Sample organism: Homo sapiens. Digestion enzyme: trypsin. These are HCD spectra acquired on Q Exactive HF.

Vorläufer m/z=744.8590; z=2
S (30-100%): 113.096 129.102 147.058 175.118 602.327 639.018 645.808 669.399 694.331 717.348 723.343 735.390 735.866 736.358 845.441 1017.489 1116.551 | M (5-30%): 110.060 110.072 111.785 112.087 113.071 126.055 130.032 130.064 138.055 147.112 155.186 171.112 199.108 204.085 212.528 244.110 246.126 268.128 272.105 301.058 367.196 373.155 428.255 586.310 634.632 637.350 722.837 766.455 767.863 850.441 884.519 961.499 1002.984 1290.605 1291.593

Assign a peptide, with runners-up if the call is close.
TPC[+71.0371]VGDKDSSPGVR, probability 99%

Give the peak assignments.
112.087,immonium R-NH3
171.112,a2
175.118,y1
199.108,b2
244.110,int PC[+71.0371]-CO
272.105,int PC[+71.0371]
373.155,b3
428.255,y4
602.327,y6
645.808,y12²⁺
694.331,y13²⁺
717.348,y7
735.866,p-H2O²⁺
736.358,p-NH3²⁺
845.441,y8
1017.489,y10
1116.551,y11
1290.605,y12